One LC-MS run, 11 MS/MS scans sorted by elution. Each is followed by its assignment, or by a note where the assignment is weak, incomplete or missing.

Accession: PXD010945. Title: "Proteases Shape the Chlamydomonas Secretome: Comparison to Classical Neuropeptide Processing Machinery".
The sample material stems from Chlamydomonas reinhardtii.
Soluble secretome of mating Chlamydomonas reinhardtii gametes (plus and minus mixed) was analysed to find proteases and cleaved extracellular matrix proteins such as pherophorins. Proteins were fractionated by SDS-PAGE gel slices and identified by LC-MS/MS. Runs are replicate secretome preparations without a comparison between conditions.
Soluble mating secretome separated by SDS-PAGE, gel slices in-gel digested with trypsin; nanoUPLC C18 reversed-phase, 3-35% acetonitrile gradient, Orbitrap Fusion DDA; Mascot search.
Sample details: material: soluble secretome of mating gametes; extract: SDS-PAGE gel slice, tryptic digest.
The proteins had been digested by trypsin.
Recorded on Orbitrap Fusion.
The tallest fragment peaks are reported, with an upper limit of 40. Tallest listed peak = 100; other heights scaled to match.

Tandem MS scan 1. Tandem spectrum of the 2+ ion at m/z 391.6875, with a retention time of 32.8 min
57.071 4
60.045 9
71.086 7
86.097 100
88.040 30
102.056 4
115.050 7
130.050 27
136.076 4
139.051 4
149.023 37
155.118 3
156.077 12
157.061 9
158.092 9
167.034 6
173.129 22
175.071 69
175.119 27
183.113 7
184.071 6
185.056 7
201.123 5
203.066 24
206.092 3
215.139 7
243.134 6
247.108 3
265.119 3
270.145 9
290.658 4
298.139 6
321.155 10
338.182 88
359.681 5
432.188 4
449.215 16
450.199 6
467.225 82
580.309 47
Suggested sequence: no reliable match

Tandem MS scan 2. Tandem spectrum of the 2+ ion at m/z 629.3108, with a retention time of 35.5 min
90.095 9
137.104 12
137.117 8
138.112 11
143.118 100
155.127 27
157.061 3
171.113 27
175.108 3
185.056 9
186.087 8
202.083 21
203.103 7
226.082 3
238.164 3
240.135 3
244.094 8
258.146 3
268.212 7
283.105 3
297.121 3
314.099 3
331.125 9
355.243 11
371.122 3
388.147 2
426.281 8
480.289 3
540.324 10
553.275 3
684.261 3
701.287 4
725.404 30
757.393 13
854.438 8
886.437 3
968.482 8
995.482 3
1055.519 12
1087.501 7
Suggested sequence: not identified

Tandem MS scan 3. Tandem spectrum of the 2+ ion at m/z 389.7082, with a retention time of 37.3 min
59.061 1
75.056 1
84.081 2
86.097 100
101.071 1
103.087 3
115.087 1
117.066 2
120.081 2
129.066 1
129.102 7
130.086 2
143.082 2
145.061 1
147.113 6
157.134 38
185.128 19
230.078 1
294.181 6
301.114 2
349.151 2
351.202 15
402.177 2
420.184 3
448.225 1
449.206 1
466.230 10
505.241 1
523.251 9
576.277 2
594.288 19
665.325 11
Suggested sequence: no peptide assigned

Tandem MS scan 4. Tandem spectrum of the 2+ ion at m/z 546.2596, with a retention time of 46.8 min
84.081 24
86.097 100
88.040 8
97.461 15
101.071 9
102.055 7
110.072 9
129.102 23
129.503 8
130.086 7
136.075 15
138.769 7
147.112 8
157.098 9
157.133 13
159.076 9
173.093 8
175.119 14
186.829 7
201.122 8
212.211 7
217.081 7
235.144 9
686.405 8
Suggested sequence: none found

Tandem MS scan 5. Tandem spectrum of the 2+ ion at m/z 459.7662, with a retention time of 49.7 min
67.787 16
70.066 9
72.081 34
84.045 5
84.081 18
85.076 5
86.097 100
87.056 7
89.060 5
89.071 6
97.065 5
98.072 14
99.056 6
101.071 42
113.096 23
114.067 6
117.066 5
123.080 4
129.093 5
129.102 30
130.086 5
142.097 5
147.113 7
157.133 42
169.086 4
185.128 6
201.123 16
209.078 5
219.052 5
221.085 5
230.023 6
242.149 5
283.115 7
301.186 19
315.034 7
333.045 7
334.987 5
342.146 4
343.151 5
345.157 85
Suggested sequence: not identified

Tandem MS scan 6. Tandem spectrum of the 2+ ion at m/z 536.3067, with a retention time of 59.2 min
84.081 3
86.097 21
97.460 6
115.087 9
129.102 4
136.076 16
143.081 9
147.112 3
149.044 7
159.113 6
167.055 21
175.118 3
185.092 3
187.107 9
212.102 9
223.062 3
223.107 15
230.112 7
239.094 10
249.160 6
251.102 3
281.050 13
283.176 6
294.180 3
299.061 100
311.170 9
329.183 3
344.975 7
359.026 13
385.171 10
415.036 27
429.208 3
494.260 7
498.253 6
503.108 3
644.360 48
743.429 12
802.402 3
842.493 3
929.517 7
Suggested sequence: AASVVPSEALK
Chance of being right: 0.90
Mods: none
Molecular formula: C47H82N12O16
Backbone bonds with an ion: 5 of 10
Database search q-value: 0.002
Order not fixed by the main ion series: P6-L10
Peak assignments:
84.081  Imm-K-17
86.097  Imm-L/I
115.087  a2
129.102  y1-18
143.081  b2
147.112  y1
212.102  b3-18
230.112  b3
311.170  b4-18
329.183  b4
385.171  internal PSEA
498.253  internal PSEAL
644.360  y6
743.429  y7
842.493  y8
929.517  y9

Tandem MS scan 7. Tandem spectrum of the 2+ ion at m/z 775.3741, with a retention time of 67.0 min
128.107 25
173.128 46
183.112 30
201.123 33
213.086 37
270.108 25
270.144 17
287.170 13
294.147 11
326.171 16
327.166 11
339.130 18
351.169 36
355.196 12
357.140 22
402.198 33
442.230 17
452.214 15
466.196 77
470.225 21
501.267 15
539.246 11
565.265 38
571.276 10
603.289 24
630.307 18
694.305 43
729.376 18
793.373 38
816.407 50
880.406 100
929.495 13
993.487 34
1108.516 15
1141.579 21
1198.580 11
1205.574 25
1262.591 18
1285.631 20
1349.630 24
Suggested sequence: RTGSGSTSGSAAVHM[Oxidation]K
Chance of being right: 0.20
Competing matches: YIFDRDVM[Oxidation]EAFK, probability 0.15; anything else, probability 0.65
Peak assignments under the best match:
294.147  y2
452.214  y9^2+
816.407  y8

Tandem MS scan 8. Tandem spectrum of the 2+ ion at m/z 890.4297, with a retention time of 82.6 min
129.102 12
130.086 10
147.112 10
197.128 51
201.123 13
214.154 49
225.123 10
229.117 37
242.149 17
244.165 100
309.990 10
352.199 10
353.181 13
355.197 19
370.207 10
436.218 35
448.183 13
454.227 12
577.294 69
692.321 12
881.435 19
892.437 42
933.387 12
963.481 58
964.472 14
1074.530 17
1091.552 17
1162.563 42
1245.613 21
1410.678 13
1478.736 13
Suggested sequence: unknown

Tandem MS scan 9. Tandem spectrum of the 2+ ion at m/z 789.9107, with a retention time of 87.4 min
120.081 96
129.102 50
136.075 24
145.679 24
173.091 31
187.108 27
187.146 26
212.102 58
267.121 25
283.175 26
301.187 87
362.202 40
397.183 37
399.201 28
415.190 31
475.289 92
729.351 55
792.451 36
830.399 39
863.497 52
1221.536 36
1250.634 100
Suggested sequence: none found

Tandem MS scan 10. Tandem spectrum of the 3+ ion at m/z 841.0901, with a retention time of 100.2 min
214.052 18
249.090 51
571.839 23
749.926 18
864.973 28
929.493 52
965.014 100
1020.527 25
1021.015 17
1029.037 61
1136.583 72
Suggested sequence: not identified

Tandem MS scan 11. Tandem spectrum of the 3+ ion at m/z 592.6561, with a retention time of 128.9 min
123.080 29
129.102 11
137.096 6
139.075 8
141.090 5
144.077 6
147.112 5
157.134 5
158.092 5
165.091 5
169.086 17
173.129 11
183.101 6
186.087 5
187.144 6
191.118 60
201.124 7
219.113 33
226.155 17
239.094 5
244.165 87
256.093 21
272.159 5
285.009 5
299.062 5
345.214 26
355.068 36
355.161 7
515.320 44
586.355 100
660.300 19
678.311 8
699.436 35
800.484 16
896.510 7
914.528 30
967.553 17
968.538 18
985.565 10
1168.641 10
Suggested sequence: not identified